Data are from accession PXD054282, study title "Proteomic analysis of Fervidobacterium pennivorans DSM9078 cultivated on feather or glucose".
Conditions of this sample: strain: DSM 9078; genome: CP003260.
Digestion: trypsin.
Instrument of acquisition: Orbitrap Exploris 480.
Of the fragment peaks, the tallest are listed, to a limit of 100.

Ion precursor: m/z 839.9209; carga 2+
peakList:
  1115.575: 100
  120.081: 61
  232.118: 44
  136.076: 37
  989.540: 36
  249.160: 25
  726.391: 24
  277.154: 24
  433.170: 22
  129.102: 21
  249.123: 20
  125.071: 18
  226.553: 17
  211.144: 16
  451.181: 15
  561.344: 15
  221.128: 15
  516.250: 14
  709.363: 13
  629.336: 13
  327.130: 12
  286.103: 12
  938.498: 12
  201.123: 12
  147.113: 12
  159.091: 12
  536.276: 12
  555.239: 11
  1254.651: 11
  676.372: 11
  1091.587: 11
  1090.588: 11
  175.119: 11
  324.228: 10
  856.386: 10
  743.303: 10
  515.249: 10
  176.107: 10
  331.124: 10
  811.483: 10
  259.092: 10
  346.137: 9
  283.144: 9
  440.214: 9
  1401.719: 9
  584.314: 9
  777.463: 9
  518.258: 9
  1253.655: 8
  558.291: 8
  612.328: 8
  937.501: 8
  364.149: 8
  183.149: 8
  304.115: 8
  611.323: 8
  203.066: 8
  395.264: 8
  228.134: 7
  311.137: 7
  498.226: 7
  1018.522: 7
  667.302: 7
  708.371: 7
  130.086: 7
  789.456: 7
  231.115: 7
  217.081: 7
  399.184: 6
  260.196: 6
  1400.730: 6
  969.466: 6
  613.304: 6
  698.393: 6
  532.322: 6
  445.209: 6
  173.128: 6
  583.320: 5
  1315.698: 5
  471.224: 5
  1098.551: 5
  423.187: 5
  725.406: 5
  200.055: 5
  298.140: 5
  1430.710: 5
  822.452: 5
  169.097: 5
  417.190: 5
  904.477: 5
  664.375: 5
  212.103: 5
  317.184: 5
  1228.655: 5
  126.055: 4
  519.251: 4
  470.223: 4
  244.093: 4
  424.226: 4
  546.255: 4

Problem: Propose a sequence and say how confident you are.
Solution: FTDSLPNDIDGMILK
Probability correct: 0.99
Could also be: none close

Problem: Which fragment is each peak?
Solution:
120.081 → imm F
129.102 → y1-H2O+
130.086 → y1-NH3+
147.113 → y1+
221.128 → a2+
231.115 → b2-H2O+
249.123 → b2+
260.196 → y2+
286.103 → TDS-H2O internal
304.115 → TDS internal
327.130 → PND internal
346.137 → b3-H2O+
364.149 → b3+
423.187 → a4+
433.170 → b4-H2O+
440.214 → LPND internal
451.181 → b4+
546.255 → b5-H2O+
555.239 → PNDID internal
558.291 → y10++
561.344 → y5+
676.372 → y6+
789.456 → y7+
904.477 → y8+
1018.522 → y9+
1098.551 → y10-NH3+
1115.575 → y10+
1228.655 → y11+
1315.698 → y12+
1430.710 → y13+
Further peaks fit a co-eluting peptide: LYFYTPDIVVYQR [z=2] - y1+ 175.119, b2+ 277.154, b3+ 424.226, y5+ 664.375, y6+ 777.463, y8+ 989.540, y9+ 1090.588, y10+ 1253.655